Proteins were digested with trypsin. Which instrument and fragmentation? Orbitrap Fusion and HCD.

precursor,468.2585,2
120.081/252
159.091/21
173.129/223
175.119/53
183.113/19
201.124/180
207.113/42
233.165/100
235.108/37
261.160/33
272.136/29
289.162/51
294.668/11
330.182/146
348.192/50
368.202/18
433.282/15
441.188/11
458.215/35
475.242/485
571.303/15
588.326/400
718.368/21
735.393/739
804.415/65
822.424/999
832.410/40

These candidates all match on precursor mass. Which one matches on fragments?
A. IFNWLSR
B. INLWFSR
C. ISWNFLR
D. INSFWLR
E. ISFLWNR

Answer: E

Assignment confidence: 0.99
Peak labels: 120.081 -> F immonium, 159.091 -> W immonium, 173.129 -> a2, 175.119 -> y1, 183.113 -> b2-H2O, 201.124 -> b2, 207.113 -> int. SF-CO, 233.165 -> int. FL-CO, 235.108 -> int. SF, 261.160 -> int. FL, 272.136 -> y2-NH3, 289.162 -> y2, 294.668 -> y4++, 330.182 -> b3-H2O, 348.192 -> b3, 368.202 -> y5++, 458.215 -> y3-NH3, 475.242 -> y3, 571.303 -> y4-NH3, 588.326 -> y4, 718.368 -> y5-NH3, 735.393 -> y5, 804.415 -> y6-H2O, 822.424 -> y6